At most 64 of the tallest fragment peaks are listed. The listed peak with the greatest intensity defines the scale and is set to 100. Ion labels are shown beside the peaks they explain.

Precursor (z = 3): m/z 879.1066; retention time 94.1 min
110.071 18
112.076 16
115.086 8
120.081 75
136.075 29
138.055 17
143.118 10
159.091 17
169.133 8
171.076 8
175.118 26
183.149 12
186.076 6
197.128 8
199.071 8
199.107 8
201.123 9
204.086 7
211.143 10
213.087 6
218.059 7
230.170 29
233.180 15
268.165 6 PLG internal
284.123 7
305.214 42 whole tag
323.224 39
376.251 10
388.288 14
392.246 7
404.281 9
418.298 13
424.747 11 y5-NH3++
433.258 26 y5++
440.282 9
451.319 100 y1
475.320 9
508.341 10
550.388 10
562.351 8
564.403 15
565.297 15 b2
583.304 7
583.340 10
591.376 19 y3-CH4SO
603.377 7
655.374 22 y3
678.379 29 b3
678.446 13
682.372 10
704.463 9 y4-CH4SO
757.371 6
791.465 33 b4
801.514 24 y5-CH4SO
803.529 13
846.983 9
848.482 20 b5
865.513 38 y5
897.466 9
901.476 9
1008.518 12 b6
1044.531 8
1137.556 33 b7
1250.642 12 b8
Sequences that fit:
#1 [TMTpro]-MELLGC[Carbamidomethyl]ELSGC[Carbamidomethyl]SEPLGM[Oxidation]K[TMTpro] (0.99)
PTMs: a TMTpro tag on the N-terminus, carbamidomethylation on C6, carbamidomethylation on C11, oxidation on M17 and a TMTpro tag on K18 | Formula: C98[13C]14H189N23[15N]4O36S4 | Precursor mass error: -1.6 ppm | Intensity explained: 42% | From protein: EGF-like repeat and discoidin I-like domain-containing protein 3 (EDIL3, O43854) | Position in protein: 309-326 | Observed mass: 2634.298 Da

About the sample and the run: Organism(s): Homo sapiens. The peptides result from digestion with trypsin. Instrument: Orbitrap Exploris 480; fragmentation: HCD.